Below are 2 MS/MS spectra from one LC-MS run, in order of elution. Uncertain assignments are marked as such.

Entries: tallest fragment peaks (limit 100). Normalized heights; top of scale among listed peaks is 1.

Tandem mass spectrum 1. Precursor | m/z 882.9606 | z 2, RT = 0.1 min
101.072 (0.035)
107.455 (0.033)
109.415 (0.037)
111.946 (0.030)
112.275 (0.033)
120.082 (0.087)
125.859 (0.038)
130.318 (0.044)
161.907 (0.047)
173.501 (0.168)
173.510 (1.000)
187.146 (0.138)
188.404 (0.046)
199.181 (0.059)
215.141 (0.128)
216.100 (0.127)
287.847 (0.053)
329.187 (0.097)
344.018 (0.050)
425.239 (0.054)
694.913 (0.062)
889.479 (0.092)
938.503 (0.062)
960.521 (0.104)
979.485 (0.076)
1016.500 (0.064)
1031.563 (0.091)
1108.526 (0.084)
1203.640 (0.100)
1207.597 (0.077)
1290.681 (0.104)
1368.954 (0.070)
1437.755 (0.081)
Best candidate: none found

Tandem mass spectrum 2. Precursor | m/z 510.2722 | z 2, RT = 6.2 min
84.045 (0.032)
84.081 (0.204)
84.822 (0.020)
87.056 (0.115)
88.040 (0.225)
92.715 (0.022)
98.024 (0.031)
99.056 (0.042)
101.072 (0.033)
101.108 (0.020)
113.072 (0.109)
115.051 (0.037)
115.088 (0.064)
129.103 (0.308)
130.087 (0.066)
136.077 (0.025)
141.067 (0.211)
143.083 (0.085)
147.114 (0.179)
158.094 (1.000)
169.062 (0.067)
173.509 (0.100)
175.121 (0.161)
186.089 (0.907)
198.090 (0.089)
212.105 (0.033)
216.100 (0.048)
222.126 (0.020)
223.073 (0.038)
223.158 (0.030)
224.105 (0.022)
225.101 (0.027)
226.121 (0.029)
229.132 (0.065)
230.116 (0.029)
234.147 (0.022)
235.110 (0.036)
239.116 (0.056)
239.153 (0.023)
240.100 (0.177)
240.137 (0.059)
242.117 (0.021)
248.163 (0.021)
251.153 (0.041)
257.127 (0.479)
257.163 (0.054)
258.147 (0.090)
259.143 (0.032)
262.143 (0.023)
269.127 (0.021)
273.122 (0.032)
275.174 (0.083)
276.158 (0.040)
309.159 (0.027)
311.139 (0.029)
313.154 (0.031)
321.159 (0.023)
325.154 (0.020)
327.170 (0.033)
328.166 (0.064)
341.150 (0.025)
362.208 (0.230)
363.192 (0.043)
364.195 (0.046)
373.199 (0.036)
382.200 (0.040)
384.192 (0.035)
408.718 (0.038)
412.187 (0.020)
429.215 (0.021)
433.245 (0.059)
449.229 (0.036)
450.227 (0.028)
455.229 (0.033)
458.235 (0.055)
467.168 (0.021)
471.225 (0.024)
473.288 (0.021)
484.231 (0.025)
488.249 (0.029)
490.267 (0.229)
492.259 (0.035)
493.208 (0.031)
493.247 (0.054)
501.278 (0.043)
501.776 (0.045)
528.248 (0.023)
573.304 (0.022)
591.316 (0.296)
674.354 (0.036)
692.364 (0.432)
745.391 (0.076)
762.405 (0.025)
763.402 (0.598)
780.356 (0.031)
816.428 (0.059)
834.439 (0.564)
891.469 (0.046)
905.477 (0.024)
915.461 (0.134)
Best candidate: no reliable match

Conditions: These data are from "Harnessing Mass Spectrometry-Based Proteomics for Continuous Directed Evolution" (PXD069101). Taxon: Saccharomyces cerevisiae. Sample conditions: method: nano C18 LC, Orbitrap Fusion DDA, label-free. The digesting enzyme was trypsin. Fragmentation mode: HCD.